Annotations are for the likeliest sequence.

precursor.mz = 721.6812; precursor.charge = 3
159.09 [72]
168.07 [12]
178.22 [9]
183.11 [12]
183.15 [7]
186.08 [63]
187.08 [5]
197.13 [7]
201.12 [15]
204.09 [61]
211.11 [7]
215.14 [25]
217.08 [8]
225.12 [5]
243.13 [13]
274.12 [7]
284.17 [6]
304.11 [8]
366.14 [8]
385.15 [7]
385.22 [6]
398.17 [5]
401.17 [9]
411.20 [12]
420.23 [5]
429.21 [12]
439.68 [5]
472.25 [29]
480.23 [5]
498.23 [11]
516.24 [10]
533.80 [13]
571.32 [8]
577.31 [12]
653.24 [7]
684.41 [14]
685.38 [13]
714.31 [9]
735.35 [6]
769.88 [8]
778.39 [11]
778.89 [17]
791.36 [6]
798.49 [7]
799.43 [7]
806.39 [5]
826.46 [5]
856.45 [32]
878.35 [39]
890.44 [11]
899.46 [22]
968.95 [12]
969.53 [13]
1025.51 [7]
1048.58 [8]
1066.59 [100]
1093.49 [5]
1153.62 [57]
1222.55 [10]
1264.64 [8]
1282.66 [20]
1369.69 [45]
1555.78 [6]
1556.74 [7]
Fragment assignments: y2 at 284.17, y3 at 385.22, y4 at 472.25, y5 at 571.32, y6 at 684.41, y7 at 799.43, y8 at 856.45, y9 at 969.53, y10 at 1066.59, y10(2+) at 533.80, y11 at 1153.62, y11(2+) at 577.31, y12 at 1282.66, y13 at 1369.69, y14 at 1555.78, y14(2+) at 778.39, b2 at 243.13, b3 at 429.21, b4 at 516.24, y10-H2O at 1048.58, y14-NH3(2+) at 769.88, b2-H2O at 225.12, b3-H2O at 411.20, b4-H2O at 498.23, b6-H2O at 714.31, a2 at 215.14, oxonium HexNAc-2H2O at 168.07, oxonium HexNAc-H2O at 186.08, oxonium HexNAc at 204.09, oxonium HexHexNAc at 366.14, Y0(2+) at 899.46, int(SE) at 217.08, int(WS) at 274.12, int(SES) at 304.11, int(SESP) at 401.17, Imm-W at 159.09, y14(2+) 13C at 778.89
Best candidate: ELWSESPLGDLVSTHK, carrying O-linked sugar of composition HexNAc1Hex1 (+365.132 Da) at an undetermined site
Confidence: high

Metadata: The sample derives from Homo sapiens. Experimental condition: material: retinal pigment epithelium, organelle-enriched fraction; clinical group: early AMD (Minnesota Grading System stage 2). Proteolytic enzyme: trypsin. The instrument in this experiment was Orbitrap Fusion Lumos.